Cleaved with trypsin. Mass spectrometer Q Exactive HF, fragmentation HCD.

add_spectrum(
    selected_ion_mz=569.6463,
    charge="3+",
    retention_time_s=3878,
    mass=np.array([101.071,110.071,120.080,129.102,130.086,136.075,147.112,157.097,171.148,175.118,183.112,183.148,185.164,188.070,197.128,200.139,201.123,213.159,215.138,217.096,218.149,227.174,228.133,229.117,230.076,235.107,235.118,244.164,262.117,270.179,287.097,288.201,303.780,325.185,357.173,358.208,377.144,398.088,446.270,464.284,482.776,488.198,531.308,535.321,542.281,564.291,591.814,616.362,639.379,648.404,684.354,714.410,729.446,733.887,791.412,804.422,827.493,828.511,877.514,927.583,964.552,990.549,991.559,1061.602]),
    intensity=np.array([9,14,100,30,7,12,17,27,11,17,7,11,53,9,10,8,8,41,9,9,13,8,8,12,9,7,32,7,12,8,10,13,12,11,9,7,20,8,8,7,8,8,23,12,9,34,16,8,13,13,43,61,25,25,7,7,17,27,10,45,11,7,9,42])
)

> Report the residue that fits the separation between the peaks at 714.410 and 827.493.
The difference is 113.083, which corresponds to leucine or isoleucine (L/I), residue mass 113.084.

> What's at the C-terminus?
Residue: arginine (R).

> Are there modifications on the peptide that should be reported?
None to report.

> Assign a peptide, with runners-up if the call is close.
VGNDFLPHLPSLEIR
Posterior probability: 99%

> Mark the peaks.
Imm-H: 110.071
Imm-F: 120.080
a2: 129.102
b2: 157.097
y1: 175.118
internal GND: 287.097
y2: 288.201
internal FLP: 358.208
internal NDF: 377.144
y8++: 482.776
y9++: 531.308
y6: 714.410
y14++: 804.422
y7: 827.493
y8: 964.552
y9: 1061.602